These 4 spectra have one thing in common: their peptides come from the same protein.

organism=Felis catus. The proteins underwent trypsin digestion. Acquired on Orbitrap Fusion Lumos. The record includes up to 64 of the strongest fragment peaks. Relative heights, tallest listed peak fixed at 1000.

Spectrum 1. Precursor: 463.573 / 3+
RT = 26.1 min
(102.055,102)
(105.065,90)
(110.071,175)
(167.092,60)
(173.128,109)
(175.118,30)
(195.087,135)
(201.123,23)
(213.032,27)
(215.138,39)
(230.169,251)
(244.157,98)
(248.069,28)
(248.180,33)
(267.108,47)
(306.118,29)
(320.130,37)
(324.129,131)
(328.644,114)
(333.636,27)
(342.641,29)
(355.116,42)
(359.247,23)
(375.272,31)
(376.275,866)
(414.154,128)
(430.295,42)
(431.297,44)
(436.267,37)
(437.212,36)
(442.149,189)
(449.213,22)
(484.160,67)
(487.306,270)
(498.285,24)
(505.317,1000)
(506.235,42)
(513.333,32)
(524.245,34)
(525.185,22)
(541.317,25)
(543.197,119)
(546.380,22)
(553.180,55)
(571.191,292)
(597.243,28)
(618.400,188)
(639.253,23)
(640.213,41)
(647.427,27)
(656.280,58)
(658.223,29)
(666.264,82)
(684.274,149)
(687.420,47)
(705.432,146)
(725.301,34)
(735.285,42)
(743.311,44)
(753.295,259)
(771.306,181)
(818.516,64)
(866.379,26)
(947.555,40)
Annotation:
y1 +K(tmt): 376.275
y2 +E: 505.317
y3 +L: 618.400
y4 +S: 705.432
y5 +L: 818.516
y6 +E: 947.555
b2 +SC(cam): 248.069
b4 +GH: 442.149
b5 +E: 571.191
b6 +L: 684.274
b6 2+: 342.641
b7 +S: 771.306
y1-NH3: 359.247
y2-H2O: 487.306
y2-H2O 2+: 244.157
y4-H2O: 687.420
b5-H2O: 553.180
b6-H2O: 666.264
b6-H2O 2+: 333.636
b7-H2O: 753.295
b8-H2O: 866.379
a4: 414.154
a5: 543.197
a6: 656.280
a7: 743.311
int GH-CO: 167.092
int LS-CO: 173.128
int GH: 195.087
int LS: 201.123
int HE: 267.108
int GHE-H2O: 306.118
int GHE: 324.129
int C(cam)GH: 355.116
int GHEL: 437.212
int C(cam)GHE: 484.160
E immonium: 102.055
H immonium: 110.071
intact tag: 230.169
Candidate: SC(cam)GHELSLEK(tmt)
Confidence: high
Lower-ranked matches: n/a

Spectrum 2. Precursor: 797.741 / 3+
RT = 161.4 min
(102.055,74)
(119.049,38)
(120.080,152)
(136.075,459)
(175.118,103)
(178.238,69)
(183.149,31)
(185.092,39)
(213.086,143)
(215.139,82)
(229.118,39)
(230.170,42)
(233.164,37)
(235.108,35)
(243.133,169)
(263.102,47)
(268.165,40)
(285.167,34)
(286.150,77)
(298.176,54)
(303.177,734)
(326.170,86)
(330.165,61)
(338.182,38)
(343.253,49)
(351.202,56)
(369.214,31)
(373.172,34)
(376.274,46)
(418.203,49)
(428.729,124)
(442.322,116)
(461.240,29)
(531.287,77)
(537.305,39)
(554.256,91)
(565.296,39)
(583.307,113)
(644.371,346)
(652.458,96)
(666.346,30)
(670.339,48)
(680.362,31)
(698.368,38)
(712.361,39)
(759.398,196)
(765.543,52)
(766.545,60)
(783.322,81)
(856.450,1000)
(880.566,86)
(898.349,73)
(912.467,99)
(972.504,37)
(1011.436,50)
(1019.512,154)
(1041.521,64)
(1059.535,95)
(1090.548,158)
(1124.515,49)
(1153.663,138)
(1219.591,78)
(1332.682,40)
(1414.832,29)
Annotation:
y1 +R: 175.118
y2 +Q: 303.177
y3 +D: 418.203
y4 +L: 531.287
y5 +I: 644.371
y6 +D: 759.398
y7 +P: 856.450
y7 2+: 428.729
y8 +Y: 1019.512
y9 +A: 1090.548
y10 +E: 1219.591
y11 +L: 1332.682
b2 +LE: 243.133
b3 +S: 330.165
b7: 698.368
b9 +VD: 912.467
b10 +F: 1059.535
y2-H2O: 285.167
y2-NH3: 286.150
b7-H2O: 680.362
b10-H2O: 1041.521
a2: 215.139
int SP: 185.092
int PD: 213.086
int DI: 229.118
int AY: 235.108
int DF: 263.102
int PLG: 268.165
int SPL: 298.176
int PDI: 326.170
int PLGT: 369.214
int GTVD: 373.172
int FLEA: 461.240
int PLGTVD: 583.307
E immonium: 102.055
F immonium: 120.080
Y immonium: 136.075
Candidate: LESPLGTVDFLEAYPDILDQR
Confidence: high
Lower-ranked matches: n/a

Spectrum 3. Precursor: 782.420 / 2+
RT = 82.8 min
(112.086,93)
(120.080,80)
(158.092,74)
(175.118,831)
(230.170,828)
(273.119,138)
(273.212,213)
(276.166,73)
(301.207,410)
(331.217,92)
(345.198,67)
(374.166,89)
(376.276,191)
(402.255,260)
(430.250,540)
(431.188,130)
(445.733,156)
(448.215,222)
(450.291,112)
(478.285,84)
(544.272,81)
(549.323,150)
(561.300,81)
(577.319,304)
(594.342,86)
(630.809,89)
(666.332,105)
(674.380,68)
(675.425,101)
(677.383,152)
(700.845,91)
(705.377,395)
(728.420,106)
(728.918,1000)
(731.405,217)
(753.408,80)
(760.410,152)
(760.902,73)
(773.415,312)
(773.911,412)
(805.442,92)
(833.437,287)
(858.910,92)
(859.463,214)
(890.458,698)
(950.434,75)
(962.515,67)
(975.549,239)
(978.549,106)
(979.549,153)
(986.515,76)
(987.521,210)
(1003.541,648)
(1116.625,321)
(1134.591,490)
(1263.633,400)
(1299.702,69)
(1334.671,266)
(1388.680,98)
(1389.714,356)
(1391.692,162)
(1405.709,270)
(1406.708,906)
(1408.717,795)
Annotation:
y1 +R: 175.118
y4 +GTD: 448.215
y5 +I: 561.300
y6 +L: 674.380
y7 +G: 731.405
y8 +Q: 859.463
y9 +Q: 987.521
y10 +F: 1134.591
y11 +E: 1263.633
b1 +(tmt)-A: 301.207
b2 +E: 430.250
b3 +F: 577.319
b4 +Q: 705.377
b5 +Q: 833.437
b6 +G: 890.458
b7 +L: 1003.541
b8 +I: 1116.625
b11 +GTD: 1389.714
y1-NH3: 158.092
y2-NH3: 273.119
y3-NH3: 374.166
y4-NH3: 431.188
y5-NH3: 544.272
b7-NH3: 986.515
a1: 273.212
a2: 402.255
a3: 549.323
a4: 677.383
a5: 805.442
a7: 975.549
p-H2O 2+: 773.415
p-NH3 2+: 773.911
R-NH3 immonium: 112.086
F immonium: 120.080
intact tag: 230.170
Candidate: (tmt)-AEFQQGLIGTDR
Confidence: high
Lower-ranked matches: n/a

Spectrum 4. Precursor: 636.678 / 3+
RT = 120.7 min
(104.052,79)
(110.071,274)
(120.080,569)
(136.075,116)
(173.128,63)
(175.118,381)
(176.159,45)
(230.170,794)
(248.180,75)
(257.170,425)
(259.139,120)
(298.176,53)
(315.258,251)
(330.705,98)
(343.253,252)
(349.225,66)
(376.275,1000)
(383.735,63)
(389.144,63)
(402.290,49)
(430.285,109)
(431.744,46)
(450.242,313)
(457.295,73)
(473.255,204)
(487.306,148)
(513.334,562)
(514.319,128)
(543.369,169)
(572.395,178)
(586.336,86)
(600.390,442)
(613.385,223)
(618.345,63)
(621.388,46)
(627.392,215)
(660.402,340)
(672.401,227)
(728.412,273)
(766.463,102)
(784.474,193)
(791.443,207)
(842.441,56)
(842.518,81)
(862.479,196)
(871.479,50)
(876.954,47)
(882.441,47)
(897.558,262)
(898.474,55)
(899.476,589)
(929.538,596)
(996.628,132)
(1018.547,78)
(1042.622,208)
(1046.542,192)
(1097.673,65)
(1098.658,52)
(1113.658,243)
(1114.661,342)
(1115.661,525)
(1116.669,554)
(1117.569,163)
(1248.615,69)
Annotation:
y1 +K(tmt): 376.275
y2 +H: 513.334
y2 2+: 257.170
y3 +F: 660.402
y3 2+: 330.705
y4 +M: 791.443
y5 +A: 862.479
y5 2+: 431.744
b1 +(tmt)-L: 343.253
b2 +N: 457.295
b3 +G: 514.319
b4 +V: 613.385
b5 +D: 728.412
b7 +NG: 899.476
b8 +F: 1046.542
b10 +AM: 1248.615
a1: 315.258
a7: 871.479
a8: 1018.547
M immonium: 104.052
H immonium: 110.071
F immonium: 120.080
intact tag: 230.170
Candidate: (tmt)-LNGVDNGFAMFHK(tmt)
Confidence: high
Lower-ranked matches: n/a

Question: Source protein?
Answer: Acyl-coenzyme A oxidase (ACOX3, A0ABI7Z2U2).

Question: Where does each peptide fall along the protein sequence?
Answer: SCGHELSLEK (64-73), LNGVDNGFAMFHK (253-265), AEFQQGLIGTDR (378-389), LESPLGTVDFLEAYPDILDQR (479-499).

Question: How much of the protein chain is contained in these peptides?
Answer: They account for 56 of the protein's 700 residues (8%).